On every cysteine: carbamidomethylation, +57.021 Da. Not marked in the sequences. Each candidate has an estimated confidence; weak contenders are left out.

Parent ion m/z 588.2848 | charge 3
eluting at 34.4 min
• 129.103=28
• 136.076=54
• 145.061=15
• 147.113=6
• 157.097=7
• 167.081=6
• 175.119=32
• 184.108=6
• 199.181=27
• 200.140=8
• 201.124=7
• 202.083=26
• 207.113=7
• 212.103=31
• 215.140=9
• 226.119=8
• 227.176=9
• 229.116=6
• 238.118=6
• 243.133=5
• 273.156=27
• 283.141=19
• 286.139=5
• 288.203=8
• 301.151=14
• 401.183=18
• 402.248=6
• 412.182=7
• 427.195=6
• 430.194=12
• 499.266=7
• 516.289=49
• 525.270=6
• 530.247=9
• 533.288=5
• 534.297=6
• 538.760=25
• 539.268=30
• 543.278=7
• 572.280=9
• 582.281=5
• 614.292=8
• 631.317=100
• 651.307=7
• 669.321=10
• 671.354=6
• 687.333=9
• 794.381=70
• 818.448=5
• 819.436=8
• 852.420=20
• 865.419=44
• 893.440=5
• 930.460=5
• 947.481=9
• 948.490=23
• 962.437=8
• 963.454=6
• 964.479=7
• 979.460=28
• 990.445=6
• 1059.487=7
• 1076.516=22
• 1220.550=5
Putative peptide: SGGVELGSPNAYDNNIR (99%)
Molecular formula: C73H115N23O28
Calculated mass: 1761.8282 Da
Observed mass: 1761.833 Da
Annotated peaks:
mz,ion
175.119,y_1
288.203,y_2
402.248,y_3
516.289,y_4
631.317,y_5
794.381,y_6
865.419,y_7
979.460,y_8
1076.516,y_9
538.760,y_9++
582.281,y_10++
145.061,b_2
202.083,b_3
301.151,b_4
430.194,b_5
543.278,b_6
687.333,b_8
499.266,y_4-NH3
614.292,y_5-NH3
962.437,y_8-NH3
1059.487,y_9-NH3
530.247,y_9-NH3++
283.141,b_4-H2O
412.182,b_5-H2O
525.270,b_6-H2O
669.321,b_8-H2O
273.156,a_4
129.103,int GV-CO
157.097,int GV
184.108,int PN-CO
201.124,int VE-CO
212.103,int PN
215.140,int EL-CO
229.116,int VE
243.133,int EL
286.139,int GVE
136.076,imm(Y)

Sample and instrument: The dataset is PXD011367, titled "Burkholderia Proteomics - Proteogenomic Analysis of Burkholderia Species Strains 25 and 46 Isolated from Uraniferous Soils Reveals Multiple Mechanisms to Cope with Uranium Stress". Organism(s): Burkholderia sp. H5.7(2011). The sample: strain: SRS-46; genome: SAMN08567954; material: cells; treatment: untreated (no uranium); dose: 0 µM uranium; time: 1 day; medium: 4 M medium with 0.04% yeast extract. The digest was prepared with trypsin. Acquisition instrument: Q Exactive.